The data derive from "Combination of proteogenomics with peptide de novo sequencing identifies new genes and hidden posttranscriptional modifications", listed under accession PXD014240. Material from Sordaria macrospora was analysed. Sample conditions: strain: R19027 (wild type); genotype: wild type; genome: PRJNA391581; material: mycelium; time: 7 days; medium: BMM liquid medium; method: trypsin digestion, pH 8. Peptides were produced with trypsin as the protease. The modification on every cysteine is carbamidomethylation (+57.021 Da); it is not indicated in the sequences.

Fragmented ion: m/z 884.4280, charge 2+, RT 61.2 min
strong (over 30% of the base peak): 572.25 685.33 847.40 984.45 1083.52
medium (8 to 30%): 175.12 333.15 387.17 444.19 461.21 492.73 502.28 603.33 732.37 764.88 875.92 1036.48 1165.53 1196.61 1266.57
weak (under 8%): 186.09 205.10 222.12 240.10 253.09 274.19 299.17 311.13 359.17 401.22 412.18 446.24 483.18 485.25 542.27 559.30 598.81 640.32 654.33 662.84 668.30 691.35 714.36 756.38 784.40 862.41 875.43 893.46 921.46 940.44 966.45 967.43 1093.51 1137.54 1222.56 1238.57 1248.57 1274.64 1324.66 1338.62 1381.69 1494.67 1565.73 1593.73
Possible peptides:
1. (pyro)-QQFGQLVHDETPMVR	99%
Molecular formula: C77H118N22O24S; Bonds covered: 12 of 14; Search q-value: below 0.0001; From protein: Protein phosphatase PP2A regulatory subunit A (SMACR_01919, A0A8S8ZHQ9); Measured neutral mass: 1766.841 Da; Order not shown by the fragments: Q1-Q2, P12-M13
Labelled peaks:
y1	175.12
int(GQ)	186.09
int(FG)	205.10
b2	240.10
int(HD)	253.09
y2	274.19
int(GQL)	299.17
int(QFG)	333.15
a3	359.17
b3	387.17
b4	444.19
int(FGQL)	446.24
int(QFGQ)	461.21
int(HDET)	483.18
y4-NH3	485.25
y8++	492.73
y4	502.28
y9++	542.27
b5	572.25
y10++	598.81
y5	603.33
y11++	662.84
b6-NH3	668.30
b6	685.33
y12++	691.35
y6-H2O	714.36
y6	732.37
y13++	764.88
b7	784.40
y7	847.40
p-H2O++	875.43
p-NH3++	875.92
a8	893.46
b8	921.46
y8-H2O	966.45
y8-NH3	967.43
y8	984.45
b9	1036.48
y9	1083.52
b10	1165.53
y10	1196.61
b11-H2O	1248.57
b11	1266.57
y11	1324.66
y12	1381.69
b13	1494.67
a14	1565.73
b14	1593.73